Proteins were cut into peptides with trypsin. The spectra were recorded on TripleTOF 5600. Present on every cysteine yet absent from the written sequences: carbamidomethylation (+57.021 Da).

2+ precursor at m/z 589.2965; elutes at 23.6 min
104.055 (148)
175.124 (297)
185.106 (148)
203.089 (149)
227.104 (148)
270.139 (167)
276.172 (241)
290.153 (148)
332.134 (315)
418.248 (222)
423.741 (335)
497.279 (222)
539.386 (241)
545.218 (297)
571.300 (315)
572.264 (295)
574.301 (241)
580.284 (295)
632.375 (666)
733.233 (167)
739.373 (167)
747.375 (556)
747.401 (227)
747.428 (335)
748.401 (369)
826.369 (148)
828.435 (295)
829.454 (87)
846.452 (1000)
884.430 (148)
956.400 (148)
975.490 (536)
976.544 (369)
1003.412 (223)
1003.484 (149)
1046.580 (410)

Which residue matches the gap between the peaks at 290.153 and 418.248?
Between the peaks lies a gap of 128.095, matching lysine (K), for which the residue mass is 128.095.

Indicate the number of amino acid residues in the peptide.
Number of residues: 10.

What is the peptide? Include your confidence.
MAEVDTLKDR [near certain, 99%]

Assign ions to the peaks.
m/z 104.055: Imm-M
m/z 203.089: b2+
m/z 290.153: y2+
m/z 332.134: b3+
m/z 418.248: y3+
m/z 423.741: y7++
m/z 580.284: prec-H2O++
m/z 632.375: y5+
m/z 747.401: y6+
m/z 829.454: y7-NH3+
m/z 846.452: y7+
m/z 975.490: a9+
m/z 1003.484: b9+